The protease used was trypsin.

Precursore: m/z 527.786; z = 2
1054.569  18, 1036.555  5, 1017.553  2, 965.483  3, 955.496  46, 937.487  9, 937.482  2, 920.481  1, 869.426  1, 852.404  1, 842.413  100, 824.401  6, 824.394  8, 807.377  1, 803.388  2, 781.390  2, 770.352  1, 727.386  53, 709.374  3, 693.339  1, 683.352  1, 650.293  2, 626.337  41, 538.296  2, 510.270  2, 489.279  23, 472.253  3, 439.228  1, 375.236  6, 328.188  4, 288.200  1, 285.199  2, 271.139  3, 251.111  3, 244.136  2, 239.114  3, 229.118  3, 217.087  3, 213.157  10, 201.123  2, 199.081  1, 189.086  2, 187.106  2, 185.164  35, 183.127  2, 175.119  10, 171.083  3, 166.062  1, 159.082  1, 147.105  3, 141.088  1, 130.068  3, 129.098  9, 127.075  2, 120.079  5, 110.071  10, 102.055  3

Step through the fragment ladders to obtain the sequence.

The precursor ion at m/z 527.786 carries charge 2+, so its neutral mass is 1053.557 Da.

y series (read from the C-terminus; start 19.018, water plus a proton):
y1 175.119: +156.101 = R
y2 288.200: +113.081 = L/I
y3 375.236: +87.036 = S
y4 489.279: +114.043 = N
y5 626.337: +137.058 = H
y6 727.386: +101.049 = T
y7 842.413: +115.027 = D
y8 955.496: +113.083 = L/I
What remains between the final y ion and the whole peptide (MH+)? 99.07 = V

Reading from the N-terminal end, the b series starts at a proton (1.007):
b2 213.157: +212.150 = tentatively L/I + V, order unknown
b3 328.188: +115.031 = D

VLDTHNSLR matches; calculated mass 1053.557 Da. Note that the steps do not separate L from I.

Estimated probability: 0.99
Interpreted peaks:
175.119 y1
288.200 y2
375.236 y3
489.279 y4
626.337 y5
727.386 y6
842.413 y7
955.496 y8
213.157 b2
328.188 b3
472.253 y4-NH3
709.374 y6-H2O
824.401 y7-H2O
937.487 y8-H2O
185.164 a2
1054.569 precursor
201.123 int(SL)
229.118 int(LD)
239.114 int(TH)
110.071 H immonium